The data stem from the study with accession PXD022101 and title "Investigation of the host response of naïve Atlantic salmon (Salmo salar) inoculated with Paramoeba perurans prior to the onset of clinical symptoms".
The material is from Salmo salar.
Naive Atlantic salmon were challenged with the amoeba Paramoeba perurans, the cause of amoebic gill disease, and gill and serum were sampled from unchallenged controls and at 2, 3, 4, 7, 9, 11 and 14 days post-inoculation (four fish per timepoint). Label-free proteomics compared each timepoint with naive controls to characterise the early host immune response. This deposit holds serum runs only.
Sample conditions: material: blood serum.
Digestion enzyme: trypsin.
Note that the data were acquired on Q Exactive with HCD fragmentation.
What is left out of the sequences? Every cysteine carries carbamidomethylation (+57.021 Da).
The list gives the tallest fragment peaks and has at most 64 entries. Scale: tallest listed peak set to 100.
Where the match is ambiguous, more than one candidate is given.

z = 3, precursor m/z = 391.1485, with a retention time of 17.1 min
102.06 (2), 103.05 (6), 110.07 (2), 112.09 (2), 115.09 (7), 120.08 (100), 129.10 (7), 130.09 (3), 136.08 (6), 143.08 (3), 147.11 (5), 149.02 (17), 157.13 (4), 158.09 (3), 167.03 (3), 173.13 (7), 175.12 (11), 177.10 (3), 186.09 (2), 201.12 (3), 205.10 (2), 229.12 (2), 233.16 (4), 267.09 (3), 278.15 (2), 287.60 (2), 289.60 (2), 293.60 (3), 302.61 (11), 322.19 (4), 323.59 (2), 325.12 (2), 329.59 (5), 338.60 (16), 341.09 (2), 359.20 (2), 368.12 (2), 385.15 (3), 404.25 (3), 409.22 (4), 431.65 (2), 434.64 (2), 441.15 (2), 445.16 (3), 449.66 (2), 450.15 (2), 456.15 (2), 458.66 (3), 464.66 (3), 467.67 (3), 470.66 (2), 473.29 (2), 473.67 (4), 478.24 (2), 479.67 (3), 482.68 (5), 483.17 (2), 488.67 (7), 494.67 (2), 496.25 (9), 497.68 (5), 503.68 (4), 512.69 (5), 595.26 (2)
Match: FGSSGSDSSFR + a calcium ion in place of two protons (+37.947 Da) (site open)
Est. probability: 0.90
Observed mass: 1170.424 Da
Assigned peaks: 112.09: immonium R-NH3 | 120.08: immonium F | 158.09: y1-NH3 | 175.12: y1 | 177.10: a2 | 205.10: b2 | 322.19: y2 | 325.12: y5^2+ | 385.15: p-H2O^3+ | 409.22: y3 | 431.65: y8-H2O^2+ | 478.24: y4-H2O | 496.25: y4 | 503.68: y10-H2O^2+ | 512.69: y10^2+